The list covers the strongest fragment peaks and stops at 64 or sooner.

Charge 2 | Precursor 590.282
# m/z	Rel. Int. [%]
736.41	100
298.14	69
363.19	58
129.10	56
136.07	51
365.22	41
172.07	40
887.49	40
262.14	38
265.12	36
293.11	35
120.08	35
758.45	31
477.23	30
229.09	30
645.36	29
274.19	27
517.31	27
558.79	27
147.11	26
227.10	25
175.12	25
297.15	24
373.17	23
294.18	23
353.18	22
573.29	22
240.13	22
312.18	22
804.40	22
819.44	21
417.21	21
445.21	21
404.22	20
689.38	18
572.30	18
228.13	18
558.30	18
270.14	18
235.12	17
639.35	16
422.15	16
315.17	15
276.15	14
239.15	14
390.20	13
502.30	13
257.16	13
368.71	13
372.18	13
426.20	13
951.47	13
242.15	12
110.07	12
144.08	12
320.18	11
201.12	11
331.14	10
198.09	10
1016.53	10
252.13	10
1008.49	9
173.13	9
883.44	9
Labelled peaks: 120.08 -> Imm-F, 144.08 -> a2+, 172.07 -> b2+, 229.09 -> b3+, 262.14 -> y2+, 372.18 -> y3-H2O+, 373.17 -> y3-NH3+, 390.20 -> y3+, 572.30 -> y5-H2O+, 573.29 -> y5-NH3+, 689.38 -> y6+, 804.40 -> y7+, 951.47 -> y8+, 1008.49 -> y9+
Sequence: NGGFDVSIQKD (secure, 99%)
Modified residues: none
Elemental formula: C50H78N14O19
Intensity explained: 20%
Bond coverage: 6 of 10
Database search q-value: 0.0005
From protein: Uncharacterized protein (Fjoh_4281, A5FBY0)
Residues: 142-152
Protein's organism: Flavobacterium johnsoniae
Neutral mass: 1178.549 Da
Residues whose order the peaks leave open: N1-G2, V6-I8, K10-D11
Probably mixed in: YEELQITAGR (2+, m/z 590.30): 175.12 -> y1+, 293.11 -> b2+, 404.22 -> y4+, 422.15 -> b3+, 517.31 -> y5+, 645.36 -> y6+, 758.45 -> y7+, 887.49 -> y8+, 1016.53 -> y9+

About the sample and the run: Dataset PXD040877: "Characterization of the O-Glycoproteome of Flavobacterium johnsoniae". The sample material stems from Flavobacterium johnsoniae UW101. Recorded for this sample: strain: UW101; material: soluble fraction; extract: SDS-PAGE gel bands, trypsin digest. The peptides result from digestion with trypsin. Spectra from Orbitrap Fusion Lumos.